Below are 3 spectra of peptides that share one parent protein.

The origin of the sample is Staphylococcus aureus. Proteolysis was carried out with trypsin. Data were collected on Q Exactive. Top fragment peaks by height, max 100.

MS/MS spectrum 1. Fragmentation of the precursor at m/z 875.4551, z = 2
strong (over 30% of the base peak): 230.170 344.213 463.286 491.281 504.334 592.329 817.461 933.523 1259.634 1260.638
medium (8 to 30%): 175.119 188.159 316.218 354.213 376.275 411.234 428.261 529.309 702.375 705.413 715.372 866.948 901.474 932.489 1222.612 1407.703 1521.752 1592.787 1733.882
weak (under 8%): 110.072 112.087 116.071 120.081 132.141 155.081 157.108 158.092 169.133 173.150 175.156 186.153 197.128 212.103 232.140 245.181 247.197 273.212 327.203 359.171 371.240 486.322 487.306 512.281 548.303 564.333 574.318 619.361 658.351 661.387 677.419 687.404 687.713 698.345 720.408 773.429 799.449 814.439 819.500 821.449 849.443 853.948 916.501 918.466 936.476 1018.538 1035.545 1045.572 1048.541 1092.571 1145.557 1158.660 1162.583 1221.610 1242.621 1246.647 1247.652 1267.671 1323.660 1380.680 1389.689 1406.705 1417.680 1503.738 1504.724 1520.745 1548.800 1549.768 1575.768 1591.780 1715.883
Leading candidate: [TMT6plex]-NFPNFSVGETGPVR (0.99)
Ion assignments:
112.087 imm R-NH3
120.081 imm F
155.081 internal GP
157.108 y(1)-H2O+
158.092 y(1)-NH3+
169.133 internal PV-CO
175.119 y(1)+
197.128 internal PV
212.103 internal PN
230.170 whole tag
316.218 a(1)+
344.213 b(1)+
354.213 y(3)-NH3+
359.171 internal FPN
371.240 y(3)+
411.234 y(4)-NH3+
428.261 y(4)+
463.286 a(2)+
491.281 b(2)+
512.281 y(5)-NH3+
529.309 y(5)+
658.351 y(6)+
698.345 y(7)-NH3+
702.375 b(4)+
715.372 y(7)+
814.439 y(8)+
821.449 a(5)+
849.443 b(5)+
866.948 parent-NH3++
901.474 y(9)+
918.466 b(6)-H2O+
936.476 b(6)+
1035.545 b(7)+
1048.541 y(10)+
1092.571 b(8)+
1145.557 y(11)-NH3+
1162.583 y(11)+
1221.610 b(9)+
1259.634 y(12)+
1389.689 y(13)-NH3+
1406.705 y(13)+

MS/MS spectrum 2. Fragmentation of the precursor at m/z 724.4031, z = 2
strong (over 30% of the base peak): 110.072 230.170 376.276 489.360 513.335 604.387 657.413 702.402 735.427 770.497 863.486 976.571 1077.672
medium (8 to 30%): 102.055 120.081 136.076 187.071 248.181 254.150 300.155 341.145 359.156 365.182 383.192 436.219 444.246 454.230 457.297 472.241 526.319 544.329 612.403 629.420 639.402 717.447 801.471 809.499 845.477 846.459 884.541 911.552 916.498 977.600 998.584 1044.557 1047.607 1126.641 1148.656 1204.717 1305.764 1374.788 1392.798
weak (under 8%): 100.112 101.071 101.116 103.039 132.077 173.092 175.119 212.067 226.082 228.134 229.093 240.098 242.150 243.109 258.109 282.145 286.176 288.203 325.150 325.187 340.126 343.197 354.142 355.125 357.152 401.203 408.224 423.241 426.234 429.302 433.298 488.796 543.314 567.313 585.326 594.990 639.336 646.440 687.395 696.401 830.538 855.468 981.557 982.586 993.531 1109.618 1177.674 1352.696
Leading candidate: EGITAIQMDIK[TMT6plex] (0.99)
Ion assignments:
101.071 imm Q
102.055 a(1)+
187.071 b(2)+
230.170 whole tag
282.145 b(3)-H2O+
286.176 internal ITA
300.155 b(3)+
343.197 internal GITA
376.276 y(1)+
383.192 b(4)-H2O+
401.203 b(4)+
423.241 y(5)-H2O++
444.246 a(5)+
454.230 b(5)-H2O+
472.241 b(5)+
489.360 y(2)+
567.313 b(6)-H2O+
585.326 b(6)+
604.387 y(3)+
735.427 y(4)+
845.477 y(5)-H2O+
846.459 y(5)-NH3+
863.486 y(5)+
976.571 y(6)+
1047.607 y(7)+
1148.656 y(8)+

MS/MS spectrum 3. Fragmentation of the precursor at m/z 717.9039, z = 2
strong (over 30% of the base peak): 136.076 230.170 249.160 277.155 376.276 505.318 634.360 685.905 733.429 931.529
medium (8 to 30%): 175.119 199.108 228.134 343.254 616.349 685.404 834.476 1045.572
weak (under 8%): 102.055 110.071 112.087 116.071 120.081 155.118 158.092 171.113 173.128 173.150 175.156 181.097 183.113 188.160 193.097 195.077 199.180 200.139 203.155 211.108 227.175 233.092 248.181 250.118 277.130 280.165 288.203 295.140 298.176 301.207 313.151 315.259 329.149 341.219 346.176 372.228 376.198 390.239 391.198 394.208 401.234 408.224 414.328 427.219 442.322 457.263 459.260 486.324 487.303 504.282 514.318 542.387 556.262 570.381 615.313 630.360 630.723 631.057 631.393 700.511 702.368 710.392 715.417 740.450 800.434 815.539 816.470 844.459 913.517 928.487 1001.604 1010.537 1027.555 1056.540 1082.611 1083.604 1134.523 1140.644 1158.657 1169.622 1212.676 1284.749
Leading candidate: YIINPTVEEK[TMT6plex] (0.99)
Ion assignments:
102.055 imm E
136.076 imm Y
171.113 internal PT-CO
181.097 internal PT-H2O
199.108 internal PT
199.180 internal II-CO
200.139 internal IN-CO
227.175 internal II
228.134 internal IN
230.170 whole tag
249.160 a(2)+
277.155 b(2)+
280.165 internal PTV-H2O
295.140 internal NPT-H2O
298.176 internal PTV
313.151 internal NPT
341.219 internal IIN
372.228 b(3)-H2O+
376.276 y(1)+
390.239 b(3)+
427.219 internal PTVE
457.263 y(6)-H2O++
487.303 y(2)-H2O+
504.282 b(4)+
505.318 y(2)+
556.262 internal PTVEE
616.349 y(3)-H2O+
634.360 y(3)+
715.417 y(4)-H2O+
733.429 y(4)+
816.470 y(5)-H2O+
834.476 y(5)+
913.517 y(6)-H2O+
931.529 y(6)+
1027.555 y(7)-H2O+
1045.572 y(7)+
1140.644 y(8)-H2O+
1158.657 y(8)+

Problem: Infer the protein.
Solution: Polyribonucleotide nucleotidyltransferase (pnp, Q99UJ8).

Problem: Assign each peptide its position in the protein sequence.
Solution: YIINPTVEEK (161-170), NFPNFSVGETGPVR (385-398), EGITAIQMDIK (504-514).

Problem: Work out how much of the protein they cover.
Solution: 35 of 698 residues (5%).